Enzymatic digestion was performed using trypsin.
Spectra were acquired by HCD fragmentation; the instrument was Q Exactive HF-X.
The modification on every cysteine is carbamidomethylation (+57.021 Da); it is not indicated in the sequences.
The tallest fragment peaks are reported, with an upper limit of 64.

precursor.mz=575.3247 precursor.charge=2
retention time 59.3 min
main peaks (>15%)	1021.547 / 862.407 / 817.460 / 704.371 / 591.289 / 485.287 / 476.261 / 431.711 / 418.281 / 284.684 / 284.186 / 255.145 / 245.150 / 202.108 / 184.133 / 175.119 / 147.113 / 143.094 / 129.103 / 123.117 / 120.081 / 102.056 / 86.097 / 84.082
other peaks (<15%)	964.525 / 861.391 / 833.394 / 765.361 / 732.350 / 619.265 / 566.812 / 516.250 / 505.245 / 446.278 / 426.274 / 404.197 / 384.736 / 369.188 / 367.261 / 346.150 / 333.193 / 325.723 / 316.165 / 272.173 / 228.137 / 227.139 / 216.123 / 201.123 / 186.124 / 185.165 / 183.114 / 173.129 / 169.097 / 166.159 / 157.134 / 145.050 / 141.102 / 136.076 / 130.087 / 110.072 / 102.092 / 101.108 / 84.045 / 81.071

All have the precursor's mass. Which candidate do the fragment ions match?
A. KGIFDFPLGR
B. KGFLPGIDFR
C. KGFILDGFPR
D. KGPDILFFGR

KGFILDGFPR, listed as C.

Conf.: 99%
Fragment ions: Imm-K-NH3 84.08; Imm-L/I 86.10; a1 101.11; Imm-F 120.08; b2-NH3 169.10; y1 175.12; b2 186.12; y2-NH3 255.15; y2 272.17; b3-NH3 316.17; b3 333.19; a4 418.28; b4 446.28; y4 476.26; parent-NH3^2 566.81; y5 591.29; y6 704.37; y7 817.46; y8 964.53; y9 1021.55